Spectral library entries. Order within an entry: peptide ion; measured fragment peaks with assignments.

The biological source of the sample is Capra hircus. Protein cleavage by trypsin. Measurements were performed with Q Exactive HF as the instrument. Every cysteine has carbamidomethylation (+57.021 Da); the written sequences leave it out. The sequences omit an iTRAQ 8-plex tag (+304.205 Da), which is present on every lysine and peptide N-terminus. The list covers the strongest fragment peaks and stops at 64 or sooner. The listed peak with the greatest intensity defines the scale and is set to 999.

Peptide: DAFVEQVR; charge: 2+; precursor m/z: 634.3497
101.071 / 137 "immonium Q", 102.055 / 84 "immonium E", 110.071 / 86, 112.087 / 70 "immonium R-NH3", 139.087 / 45,
142.098 / 65, 145.101 / 68, 147.109 / 126, 157.096 / 43, 158.093 / 235 "y1-NH3",
159.105 / 63, 163.112 / 85, 175.119 / 662 "y1", 183.113 / 55, 201.182 / 299,
203.184 / 209, 205.190 / 120, 219.114 / 56 "int AF", 219.193 / 85, 221.194 / 86,
227.426 / 66, 228.135 / 42 "int QV", 229.119 / 98 "int VE", 240.099 / 99 "int EQ-H2O", 257.162 / 135 "y2-NH3",
258.109 / 98 "int EQ", 274.188 / 103 "y2", 294.147 / 42, 318.182 / 61 "int AFV", 322.235 / 54,
334.141 / 171, 357.176 / 112 "int VEQ", 367.210 / 88, 368.192 / 63, 385.220 / 73 "y3-NH3",
402.246 / 304 "y3", 420.236 / 662 "b1", 433.211 / 63, 463.277 / 42 "a2", 491.274 / 244 "b2",
496.251 / 52, 497.240 / 43, 514.265 / 54 "y4-NH3", 531.291 / 111 "y4", 610.349 / 169 "a3",
630.358 / 182 "y5", 638.341 / 564 "b3", 737.409 / 201 "b4", 777.421 / 217 "y6", 848.463 / 895 "y7",
866.445 / 166 "b5", 883.474 / 47, 945.471 / 43, 946.467 / 85, 963.490 / 999,
994.515 / 73 "b6", 1047.508 / 79, 1049.517 / 100, 1103.574 / 46, 1107.576 / 71,
1119.586 / 158, 1121.583 / 262, 1125.600 / 215, 1127.590 / 111
Assignment confidence: 99%